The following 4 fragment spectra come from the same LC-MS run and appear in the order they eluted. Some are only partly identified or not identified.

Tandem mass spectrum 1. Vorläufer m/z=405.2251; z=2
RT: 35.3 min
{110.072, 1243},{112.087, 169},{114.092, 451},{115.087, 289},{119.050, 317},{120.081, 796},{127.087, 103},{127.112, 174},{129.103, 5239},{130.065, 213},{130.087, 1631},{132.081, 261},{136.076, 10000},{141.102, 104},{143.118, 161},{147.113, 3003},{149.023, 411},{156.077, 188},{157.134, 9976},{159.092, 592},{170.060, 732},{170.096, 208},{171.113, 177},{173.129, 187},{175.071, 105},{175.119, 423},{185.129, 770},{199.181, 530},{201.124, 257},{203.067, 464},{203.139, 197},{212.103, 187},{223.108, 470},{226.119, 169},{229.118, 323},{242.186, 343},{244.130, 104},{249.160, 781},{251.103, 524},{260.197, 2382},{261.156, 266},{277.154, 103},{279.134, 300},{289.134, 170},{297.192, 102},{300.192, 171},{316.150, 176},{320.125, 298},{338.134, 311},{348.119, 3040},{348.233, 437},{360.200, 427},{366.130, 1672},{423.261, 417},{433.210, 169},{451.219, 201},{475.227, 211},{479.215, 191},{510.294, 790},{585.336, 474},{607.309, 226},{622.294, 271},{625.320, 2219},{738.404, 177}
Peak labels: 129.10 = y1-H2O+; 130.09 = y1-NH3+; 136.08 = imm. Y; 147.11 = y1+; 157.13 = a2+; 175.07 = internal-DS-CO; 185.13 = b2+; 201.12 = internal-ID-CO; 203.07 = internal-DS; 223.11 = internal-SY-CO; 229.12 = internal-ID; 242.19 = y2-H2O+; 249.16 = internal-YI-CO; 251.10 = internal-SY; 260.20 = y2+; 277.15 = internal-YI; 316.15 = internal-IDS; 348.12 = internal-DSY-H2O; 366.13 = internal-DSY; 423.26 = y3+; 479.22 = internal-IDSY; 510.29 = y4+; 607.31 = y5-H2O+; 625.32 = y5+; 738.40 = y6+
Proposed sequence: AIDSYIK
Estimated confidence: 0.99

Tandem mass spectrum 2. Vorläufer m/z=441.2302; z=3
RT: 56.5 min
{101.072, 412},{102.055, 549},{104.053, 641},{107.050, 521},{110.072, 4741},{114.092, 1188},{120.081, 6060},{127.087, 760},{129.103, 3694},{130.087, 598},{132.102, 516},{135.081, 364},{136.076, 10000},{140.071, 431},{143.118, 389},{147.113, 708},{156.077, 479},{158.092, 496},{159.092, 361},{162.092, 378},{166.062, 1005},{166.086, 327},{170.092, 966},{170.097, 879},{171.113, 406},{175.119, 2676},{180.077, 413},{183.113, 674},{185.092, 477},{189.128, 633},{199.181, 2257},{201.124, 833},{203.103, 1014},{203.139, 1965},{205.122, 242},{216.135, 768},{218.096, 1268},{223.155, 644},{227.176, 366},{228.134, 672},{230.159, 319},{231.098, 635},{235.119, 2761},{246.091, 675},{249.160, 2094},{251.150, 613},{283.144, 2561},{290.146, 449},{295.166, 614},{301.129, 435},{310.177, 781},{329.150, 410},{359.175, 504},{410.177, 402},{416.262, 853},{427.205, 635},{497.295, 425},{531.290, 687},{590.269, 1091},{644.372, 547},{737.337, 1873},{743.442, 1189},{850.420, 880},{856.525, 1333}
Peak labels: 104.05 = imm. M; 110.07 = imm. H; 120.08 = imm. F; 136.08 = imm. Y; 158.09 = y1-NH3+; 175.12 = y1+; 199.18 = a2+; 218.10 = internal-NM-CO; 227.18 = b2+; 228.13 = internal-IN; 246.09 = internal-NM; 290.15 = y2+; 301.13 = internal-YH; 359.18 = internal-INM; 410.18 = y3-NH3+; 427.21 = y3+; 590.27 = y4+; 737.34 = y5+; 850.42 = y6+
Proposed sequence: LINMLFYHDR
Estimated confidence: 0.98

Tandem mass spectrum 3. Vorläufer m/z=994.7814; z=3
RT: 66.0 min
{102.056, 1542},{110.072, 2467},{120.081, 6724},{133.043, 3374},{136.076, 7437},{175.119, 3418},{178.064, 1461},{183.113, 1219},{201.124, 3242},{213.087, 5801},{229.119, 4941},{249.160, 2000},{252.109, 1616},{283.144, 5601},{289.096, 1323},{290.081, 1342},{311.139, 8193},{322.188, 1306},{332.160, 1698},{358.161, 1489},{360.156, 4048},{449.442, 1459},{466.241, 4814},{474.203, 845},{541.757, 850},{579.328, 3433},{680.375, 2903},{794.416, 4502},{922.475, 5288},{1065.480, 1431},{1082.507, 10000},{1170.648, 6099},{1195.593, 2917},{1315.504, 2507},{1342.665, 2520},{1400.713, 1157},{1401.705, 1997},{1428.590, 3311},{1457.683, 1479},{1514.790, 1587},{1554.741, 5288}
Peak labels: 102.06 = imm. E; 110.07 = imm. H; 120.08 = imm. F; 133.04 = imm. C(cam); 175.12 = y1+; 201.12 = a2+; 213.09 = internal-PD; 229.12 = b2+; 252.11 = internal-HN; 289.10 = internal-C(+57.02)Q; 290.08 = internal-EC(+57.02); 322.19 = y2+; 358.16 = b3+; 360.16 = internal-PDF; 466.24 = y4+; 541.76 = y9++; 579.33 = y5+; 680.38 = y6+; 794.42 = y7+; 922.48 = y8+; 1065.48 = y9-NH3+; 1082.51 = y9+; 1195.59 = y10+; 1315.50 = b11+; 1342.67 = y11+; 1428.59 = b12+; 1457.68 = y12+; 1554.74 = y13+
Proposed sequence: IDEC(+57.02)ESGIHNC(+57.02)LPDFIC(+57.02)QNTLGSFR
Estimated confidence: 0.99

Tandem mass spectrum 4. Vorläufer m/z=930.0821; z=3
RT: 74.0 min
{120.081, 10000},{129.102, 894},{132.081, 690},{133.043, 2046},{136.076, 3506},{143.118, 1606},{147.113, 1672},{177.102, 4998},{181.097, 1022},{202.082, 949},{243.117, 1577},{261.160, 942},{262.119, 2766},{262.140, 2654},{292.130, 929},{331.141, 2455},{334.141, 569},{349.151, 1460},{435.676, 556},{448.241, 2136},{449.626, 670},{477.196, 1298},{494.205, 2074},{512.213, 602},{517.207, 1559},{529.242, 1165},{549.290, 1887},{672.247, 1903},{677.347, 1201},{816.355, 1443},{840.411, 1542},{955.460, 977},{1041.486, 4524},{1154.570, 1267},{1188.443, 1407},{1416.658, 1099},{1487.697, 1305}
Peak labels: 120.08 = imm. F; 129.10 = y1-H2O+; 133.04 = imm. C(cam); 136.08 = imm. Y; 147.11 = y1+; 177.10 = a1+; 202.08 = internal-SN; 261.16 = internal-FL; 262.12 = b2+; 262.14 = y2+; 292.13 = internal-YQ; 331.14 = b3-H2O+; 334.14 = internal-ADF; 349.15 = b3+; 448.24 = y4+; 494.21 = b4-H2O+; 512.21 = b4+; 517.21 = internal-PTTC(+57.02)G; 549.29 = y5+; 672.25 = b5+; 677.35 = y6+; 840.41 = y7+; 1041.49 = y9+; 1154.57 = y10+; 1188.44 = b10+; 1416.66 = y12+; 1487.70 = y13+
Proposed sequence: (+57.02)-FGSYC(+57.02)PTTC(+57.02)GIADFLSNYQTSVDK
Estimated confidence: 0.75
Runners-up: another sequence or form 0.25

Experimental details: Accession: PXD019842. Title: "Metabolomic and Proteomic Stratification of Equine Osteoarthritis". The biological source of the sample is Equus caballus. Experimental condition: material: synovial fluid; extract: ProteoMiner depleted. Protease for the digest: trypsin. What were the spectra measured on? Q Exactive.